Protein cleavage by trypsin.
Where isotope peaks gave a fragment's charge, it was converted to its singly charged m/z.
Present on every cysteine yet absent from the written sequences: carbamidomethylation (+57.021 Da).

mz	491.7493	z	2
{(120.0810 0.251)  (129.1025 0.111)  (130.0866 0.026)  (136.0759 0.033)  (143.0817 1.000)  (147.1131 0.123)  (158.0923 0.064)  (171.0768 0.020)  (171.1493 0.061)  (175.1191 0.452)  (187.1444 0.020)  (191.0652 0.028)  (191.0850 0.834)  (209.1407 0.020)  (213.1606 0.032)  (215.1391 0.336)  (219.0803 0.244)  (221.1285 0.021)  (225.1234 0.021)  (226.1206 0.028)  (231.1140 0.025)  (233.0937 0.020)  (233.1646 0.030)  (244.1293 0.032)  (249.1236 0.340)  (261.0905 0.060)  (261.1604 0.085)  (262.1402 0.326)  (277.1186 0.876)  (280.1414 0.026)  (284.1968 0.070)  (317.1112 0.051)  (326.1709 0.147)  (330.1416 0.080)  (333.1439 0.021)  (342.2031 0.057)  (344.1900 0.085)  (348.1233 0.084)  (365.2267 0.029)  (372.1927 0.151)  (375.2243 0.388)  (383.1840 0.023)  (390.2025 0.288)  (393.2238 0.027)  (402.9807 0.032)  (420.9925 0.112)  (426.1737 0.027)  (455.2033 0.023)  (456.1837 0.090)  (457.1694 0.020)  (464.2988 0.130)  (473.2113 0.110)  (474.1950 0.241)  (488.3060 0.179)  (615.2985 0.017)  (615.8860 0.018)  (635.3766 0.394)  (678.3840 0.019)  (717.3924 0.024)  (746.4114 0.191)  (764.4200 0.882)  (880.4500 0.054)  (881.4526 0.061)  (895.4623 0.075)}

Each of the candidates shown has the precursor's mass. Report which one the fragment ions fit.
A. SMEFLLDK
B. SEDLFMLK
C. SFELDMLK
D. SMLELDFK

Choice A (SMEFLLDK). Per candidate, the matched b and y ions number 9 for A, 2 for B, 2 for C and 5 for D.

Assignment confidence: high, 99%
Marked peaks:
| m/z | ion |
|---|---|
| 120.0810 | immonium F |
| 129.1025 | y1-H2O |
| 130.0866 | y1-NH3 |
| 147.1131 | y1 |
| 191.0850 | a2 |
| 219.0803 | b2 |
| 233.0937 | int. ME-CO |
| 233.1646 | int. FL-CO |
| 244.1293 | y2-H2O |
| 249.1236 | int. EF-CO |
| 261.0905 | int. ME |
| 261.1604 | int. FL |
| 262.1402 | y2 |
| 277.1186 | int. EF |
| 342.2031 | int. LLD |
| 348.1233 | b3 |
| 372.1927 | int. EFL-H2O |
| 375.2243 | y3 |
| 390.2025 | int. EFL |
| 488.3060 | y4 |
| 635.3766 | y5 |
| 746.4114 | y6-H2O |
| 764.4200 | y6 |
| 895.4623 | y7 |